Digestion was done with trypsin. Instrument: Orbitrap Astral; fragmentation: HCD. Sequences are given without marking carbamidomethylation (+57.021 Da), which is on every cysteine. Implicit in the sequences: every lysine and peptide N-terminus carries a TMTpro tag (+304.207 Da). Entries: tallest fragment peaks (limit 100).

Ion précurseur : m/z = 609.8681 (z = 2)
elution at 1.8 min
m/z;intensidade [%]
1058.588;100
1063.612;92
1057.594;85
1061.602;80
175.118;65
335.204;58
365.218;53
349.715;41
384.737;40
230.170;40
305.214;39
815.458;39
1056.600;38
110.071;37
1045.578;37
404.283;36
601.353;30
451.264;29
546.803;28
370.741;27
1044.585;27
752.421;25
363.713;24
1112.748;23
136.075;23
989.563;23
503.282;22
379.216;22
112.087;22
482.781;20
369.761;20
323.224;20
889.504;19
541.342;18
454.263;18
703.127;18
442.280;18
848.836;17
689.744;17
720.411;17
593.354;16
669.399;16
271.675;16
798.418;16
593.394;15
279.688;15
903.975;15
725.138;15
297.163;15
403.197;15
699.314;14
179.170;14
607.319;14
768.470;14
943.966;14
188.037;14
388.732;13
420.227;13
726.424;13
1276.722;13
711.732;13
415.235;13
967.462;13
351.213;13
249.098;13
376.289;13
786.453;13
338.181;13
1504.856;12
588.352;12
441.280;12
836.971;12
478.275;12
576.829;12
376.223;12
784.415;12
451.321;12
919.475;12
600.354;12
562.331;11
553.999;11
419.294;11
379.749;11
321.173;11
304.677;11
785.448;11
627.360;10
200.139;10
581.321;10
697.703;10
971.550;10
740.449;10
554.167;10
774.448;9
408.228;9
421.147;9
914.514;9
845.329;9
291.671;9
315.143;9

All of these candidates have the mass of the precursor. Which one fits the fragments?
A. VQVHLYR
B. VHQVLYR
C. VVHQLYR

Candidate B, VHQVLYR.

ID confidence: 98%
Assignments: immonium H (110.071); immonium R-NH3 (112.087); immonium Y (136.075); y1 (175.118); tag ion (305.214); y2 (338.181); b4-NH3 2+ (376.223); a1 (376.289); b4 2+ (384.737); b1 (404.283); y6 2+ (408.228); b5 2+ (441.280); y3 (451.264); b2 (541.342); precursor-NH3 2+ (601.353); b3 (669.399); b4 (768.470); y6-NH3 (798.418); y6 (815.458)